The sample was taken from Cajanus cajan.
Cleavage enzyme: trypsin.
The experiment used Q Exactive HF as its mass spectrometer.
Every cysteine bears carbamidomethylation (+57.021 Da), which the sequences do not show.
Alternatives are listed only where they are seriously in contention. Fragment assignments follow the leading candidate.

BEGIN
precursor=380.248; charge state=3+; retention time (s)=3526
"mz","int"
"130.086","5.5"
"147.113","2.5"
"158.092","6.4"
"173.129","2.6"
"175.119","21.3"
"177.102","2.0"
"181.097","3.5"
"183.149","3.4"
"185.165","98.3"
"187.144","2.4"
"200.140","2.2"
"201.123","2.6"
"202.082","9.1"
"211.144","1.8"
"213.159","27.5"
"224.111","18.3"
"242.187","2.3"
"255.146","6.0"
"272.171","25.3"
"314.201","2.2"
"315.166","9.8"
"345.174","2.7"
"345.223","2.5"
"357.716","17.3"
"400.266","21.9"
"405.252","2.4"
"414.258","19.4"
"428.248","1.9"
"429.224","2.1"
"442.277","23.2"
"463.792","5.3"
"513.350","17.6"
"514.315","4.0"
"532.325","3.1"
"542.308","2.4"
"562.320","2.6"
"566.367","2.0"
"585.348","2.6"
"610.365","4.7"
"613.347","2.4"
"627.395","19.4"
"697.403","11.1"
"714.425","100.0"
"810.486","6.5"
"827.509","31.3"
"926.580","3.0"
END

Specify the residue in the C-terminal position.
R, that is, arginine.

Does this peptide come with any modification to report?
No modification to report.

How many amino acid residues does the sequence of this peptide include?
Number of residues: 10.

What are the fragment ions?
158.092 y1-NH3, 173.129 int LS-CO, 175.119 y1, 185.165 a2, 201.123 int LS, 202.082 int SN, 213.159 b2, 242.187 int LK, 255.146 y2-NH3, 272.171 y2, 314.201 y5 2+, 315.166 int LSN, 357.716 y6 2+, 400.266 y3, 405.252 y7-H2O 2+, 414.258 y7 2+, 428.248 int LSNL, 463.792 y8 2+, 513.350 y4, 610.365 y5-NH3, 627.395 y5, 697.403 y6-NH3, 714.425 y6, 810.486 y7-NH3, 827.509 y7, 926.580 y8

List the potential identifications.
1. VIVLSNLKPR [firm]

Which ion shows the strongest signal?
m/z 714.425 represents y6, namely the last 6 residues (SNLKPR), charge 1+.

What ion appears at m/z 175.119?
m/z 175.119 is assigned as y1, that is, the last residue (R), charge 1+.

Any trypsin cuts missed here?
There are none.

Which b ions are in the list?
b2.